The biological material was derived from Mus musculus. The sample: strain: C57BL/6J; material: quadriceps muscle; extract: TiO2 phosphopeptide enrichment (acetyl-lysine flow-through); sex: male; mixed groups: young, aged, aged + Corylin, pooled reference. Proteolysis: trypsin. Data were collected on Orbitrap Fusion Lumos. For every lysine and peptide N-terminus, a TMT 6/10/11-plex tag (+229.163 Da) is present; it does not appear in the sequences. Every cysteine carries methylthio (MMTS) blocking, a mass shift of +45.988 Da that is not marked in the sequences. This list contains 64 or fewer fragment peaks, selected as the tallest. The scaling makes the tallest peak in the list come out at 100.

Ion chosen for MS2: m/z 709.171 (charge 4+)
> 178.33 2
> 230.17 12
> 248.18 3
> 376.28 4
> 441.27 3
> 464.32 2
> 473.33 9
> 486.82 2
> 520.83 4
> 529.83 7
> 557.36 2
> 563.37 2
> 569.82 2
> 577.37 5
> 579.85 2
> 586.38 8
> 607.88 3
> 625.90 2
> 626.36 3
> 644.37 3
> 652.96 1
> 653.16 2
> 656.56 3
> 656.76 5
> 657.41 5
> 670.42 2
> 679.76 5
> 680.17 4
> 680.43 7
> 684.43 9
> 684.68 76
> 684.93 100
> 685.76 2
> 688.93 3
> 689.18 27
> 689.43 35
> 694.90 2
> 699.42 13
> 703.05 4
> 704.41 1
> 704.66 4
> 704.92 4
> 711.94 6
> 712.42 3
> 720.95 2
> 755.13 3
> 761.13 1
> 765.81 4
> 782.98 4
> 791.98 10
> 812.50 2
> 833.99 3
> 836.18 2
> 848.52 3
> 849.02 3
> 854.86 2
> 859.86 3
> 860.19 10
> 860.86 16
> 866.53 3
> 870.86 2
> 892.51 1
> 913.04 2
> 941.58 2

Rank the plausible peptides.
AGT[Phospho]KIELPATVTGKPEPK
ID confidence: very high

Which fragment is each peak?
[(684.93, "prec-H3PO4⁴⁺+i"), (684.68, "prec-H3PO4⁴⁺"), (699.42, "y4"), (230.17, "whole tag"), (791.98, "y11²⁺"), (473.33, "y2"), (711.94, "b10-H3PO4²⁺"), (577.37, "b7-H3PO4²⁺"), (657.41, "y8²⁺"), (765.81, "y15³⁺"), (704.66, "prec-H2O⁴⁺"), (520.83, "b6-H3PO4²⁺"), (376.28, "y1"), (782.98, "y11-H2O²⁺"), (704.92, "prec-NH3⁴⁺"), (607.88, "y7²⁺"), (441.27, "b3-H3PO4"), (849.02, "y12²⁺+i"), (626.36, "b7²⁺"), (712.42, "b14³⁺"), (848.52, "y12²⁺"), (569.82, "b6²⁺"), (913.04, "y13²⁺"), (557.36, "y6²⁺"), (625.90, "b8-H3PO4²⁺")]